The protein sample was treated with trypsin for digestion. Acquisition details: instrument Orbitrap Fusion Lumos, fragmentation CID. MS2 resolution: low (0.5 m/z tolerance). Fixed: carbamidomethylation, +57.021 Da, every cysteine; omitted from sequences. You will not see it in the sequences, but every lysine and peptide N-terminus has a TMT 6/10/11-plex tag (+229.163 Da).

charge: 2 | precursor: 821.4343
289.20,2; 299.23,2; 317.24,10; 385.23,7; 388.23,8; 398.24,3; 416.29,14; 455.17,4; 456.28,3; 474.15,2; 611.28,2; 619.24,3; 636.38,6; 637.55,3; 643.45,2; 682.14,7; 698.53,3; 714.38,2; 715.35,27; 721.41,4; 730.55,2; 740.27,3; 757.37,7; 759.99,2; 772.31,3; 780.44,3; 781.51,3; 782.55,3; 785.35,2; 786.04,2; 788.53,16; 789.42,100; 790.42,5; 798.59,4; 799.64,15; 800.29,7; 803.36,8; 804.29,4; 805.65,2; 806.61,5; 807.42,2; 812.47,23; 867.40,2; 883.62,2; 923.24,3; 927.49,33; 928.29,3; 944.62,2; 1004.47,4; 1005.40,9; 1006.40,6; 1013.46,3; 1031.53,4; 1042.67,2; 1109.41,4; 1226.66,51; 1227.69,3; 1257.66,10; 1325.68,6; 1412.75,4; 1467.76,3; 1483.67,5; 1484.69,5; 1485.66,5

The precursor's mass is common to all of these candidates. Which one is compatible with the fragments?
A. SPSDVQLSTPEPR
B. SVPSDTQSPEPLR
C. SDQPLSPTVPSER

B.

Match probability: 99%
Fragment matches:
385.23,y3
611.28,y5
698.53,y6
927.49,y8
1042.67,y9
1226.66,y11
1325.68,y12
317.24,b1
416.29,b2
715.35,b5
944.62,b7
1031.53,b8
1257.66,b10
1467.76,b12
398.24,b2-H2O
1013.46,b8-H2O
289.20,a1
388.23,a2
788.53,a6
812.47,parent-H2O^2+
1227.69,y11 13C